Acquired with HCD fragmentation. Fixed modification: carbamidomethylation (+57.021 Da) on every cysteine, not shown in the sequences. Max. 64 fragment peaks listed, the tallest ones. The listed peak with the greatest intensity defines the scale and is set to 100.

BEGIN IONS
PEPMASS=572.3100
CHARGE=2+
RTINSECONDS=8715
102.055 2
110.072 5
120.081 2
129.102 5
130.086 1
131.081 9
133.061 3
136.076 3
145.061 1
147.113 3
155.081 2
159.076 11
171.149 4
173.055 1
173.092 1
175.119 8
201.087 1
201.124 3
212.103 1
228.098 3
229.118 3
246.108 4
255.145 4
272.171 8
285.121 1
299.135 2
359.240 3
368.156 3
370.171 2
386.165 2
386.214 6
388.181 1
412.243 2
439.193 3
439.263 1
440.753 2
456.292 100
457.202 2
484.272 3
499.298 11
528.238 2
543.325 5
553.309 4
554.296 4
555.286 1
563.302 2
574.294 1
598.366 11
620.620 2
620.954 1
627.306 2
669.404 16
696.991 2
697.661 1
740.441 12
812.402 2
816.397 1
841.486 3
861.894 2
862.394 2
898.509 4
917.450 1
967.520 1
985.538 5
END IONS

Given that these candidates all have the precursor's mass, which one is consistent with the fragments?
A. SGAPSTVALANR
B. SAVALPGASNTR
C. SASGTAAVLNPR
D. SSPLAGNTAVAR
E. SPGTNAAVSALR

C (SASGTAAVLNPR). Count of matched b and y ions: 2 for A, 3 for B, 12 for C, 2 for D and 4 for E.

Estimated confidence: 99%
Fragment matches: y1 +R = 175.12, y2 +P = 272.17, y3 +N = 386.21, y4 +L = 499.30, y5 +V = 598.37, y6 +A = 669.40, y7 +A = 740.44, y8 +T = 841.49, y9 +G = 898.51, y10 +S = 985.54, b2 +SA = 159.08, b3 +S = 246.11, y2-17 = 255.15, y8-18^2 = 412.24, y9-18^2 = 440.75, y10-18^2 = 484.27, b3-18 = 228.10, b4-18 = 285.12, b5-18 = 386.17, b6-18 = 457.20, b7-18 = 528.24, b8-18 = 627.31, a2 = 131.08, parent-18^2 = 563.30, internal SG = 145.06, internal TA-18 = 155.08, internal TA = 173.09, internal NP = 212.10